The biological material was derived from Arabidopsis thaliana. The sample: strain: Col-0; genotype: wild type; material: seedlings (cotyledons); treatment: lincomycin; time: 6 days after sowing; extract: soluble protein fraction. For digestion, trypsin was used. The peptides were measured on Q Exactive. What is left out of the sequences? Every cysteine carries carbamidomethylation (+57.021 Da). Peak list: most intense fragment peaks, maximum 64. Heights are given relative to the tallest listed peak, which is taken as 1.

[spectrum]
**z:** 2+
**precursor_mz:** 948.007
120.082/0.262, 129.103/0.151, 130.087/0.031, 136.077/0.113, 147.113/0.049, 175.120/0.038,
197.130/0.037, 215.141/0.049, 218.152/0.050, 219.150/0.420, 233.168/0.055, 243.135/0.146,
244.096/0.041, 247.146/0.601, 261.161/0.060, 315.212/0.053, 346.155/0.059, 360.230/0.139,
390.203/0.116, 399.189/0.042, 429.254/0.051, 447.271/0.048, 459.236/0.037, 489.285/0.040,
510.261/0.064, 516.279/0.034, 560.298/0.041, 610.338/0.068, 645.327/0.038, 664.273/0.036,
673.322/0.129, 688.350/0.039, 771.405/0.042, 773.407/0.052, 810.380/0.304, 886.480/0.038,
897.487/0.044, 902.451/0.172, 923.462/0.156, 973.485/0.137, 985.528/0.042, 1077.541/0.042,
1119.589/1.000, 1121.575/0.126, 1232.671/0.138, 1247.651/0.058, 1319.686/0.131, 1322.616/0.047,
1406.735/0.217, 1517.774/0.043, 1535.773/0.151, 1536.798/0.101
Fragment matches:
- y9+, 1119.589
- b2+, 247.146
- a2+, 219.150
- y6+, 810.380
- immonium F, 120.082
- y12+, 1406.735
- y7+, 923.462
- y13+, 1535.773
- y1-H2O+, 129.103
- int. LE, 243.135
- b3+, 360.230
- y10+, 1232.671
- y5+, 673.322
- int. FLE, 390.203
- immonium Y, 136.077
- int. PVIHY, 610.338
- y4+, 510.261
- int. FL, 261.161
- int. FL-CO, 233.168
- y2+, 218.152
- y1+, 147.113
- int. LE-CO, 215.141
- int. PVIH, 447.271
- y13-H2O+, 1517.774
- y9++, 560.298
- b6-H2O+, 645.327
- int. PV, 197.130
- y1-NH3+, 130.087
Suggested sequence: VFLESSLPVIHYYEAK
ID confidence: 0.99
Formula: C91H135N19O25
Calculated monoisotopic mass: 1893.9877 Da
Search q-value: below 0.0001
Neutral mass: 1893.999 Da